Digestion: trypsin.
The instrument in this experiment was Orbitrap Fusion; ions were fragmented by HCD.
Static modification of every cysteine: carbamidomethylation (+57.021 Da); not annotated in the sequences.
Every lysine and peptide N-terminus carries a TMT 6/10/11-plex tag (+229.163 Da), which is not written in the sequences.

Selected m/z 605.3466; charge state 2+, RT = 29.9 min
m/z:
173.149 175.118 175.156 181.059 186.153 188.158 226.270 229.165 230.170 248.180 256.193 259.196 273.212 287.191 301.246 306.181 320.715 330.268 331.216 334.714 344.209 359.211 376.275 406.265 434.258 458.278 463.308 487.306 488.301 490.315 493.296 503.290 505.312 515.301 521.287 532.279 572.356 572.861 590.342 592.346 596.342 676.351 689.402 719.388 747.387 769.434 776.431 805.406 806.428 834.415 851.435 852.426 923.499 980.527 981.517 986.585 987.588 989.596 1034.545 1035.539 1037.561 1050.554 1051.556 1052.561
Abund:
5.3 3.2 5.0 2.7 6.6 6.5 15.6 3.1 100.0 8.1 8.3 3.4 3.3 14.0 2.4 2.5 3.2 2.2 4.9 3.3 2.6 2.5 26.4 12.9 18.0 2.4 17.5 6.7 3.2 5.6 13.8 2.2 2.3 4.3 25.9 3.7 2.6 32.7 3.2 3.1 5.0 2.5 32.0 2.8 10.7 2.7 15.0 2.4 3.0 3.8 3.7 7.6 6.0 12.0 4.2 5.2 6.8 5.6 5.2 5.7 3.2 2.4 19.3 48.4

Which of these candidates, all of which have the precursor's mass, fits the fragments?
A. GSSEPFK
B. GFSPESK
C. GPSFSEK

Candidate B: GFSPESK.

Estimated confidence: very high
Peaks accounted for: intact tag at 230.170 | y(4) at 689.402 | y(1) at 376.275 | b(3) at 521.287 | b(2) at 434.258 | y(2) at 463.308 | y(5) at 776.431 | b(1) at 287.191 | a(3) at 493.296 | a(2) at 406.265 | b(5) at 747.387 | y(6) at 923.499 | parent-H2O++ at 596.342 | b(6) at 834.415 | a(1) at 259.196 | y(3) at 592.346 | a(5) at 719.388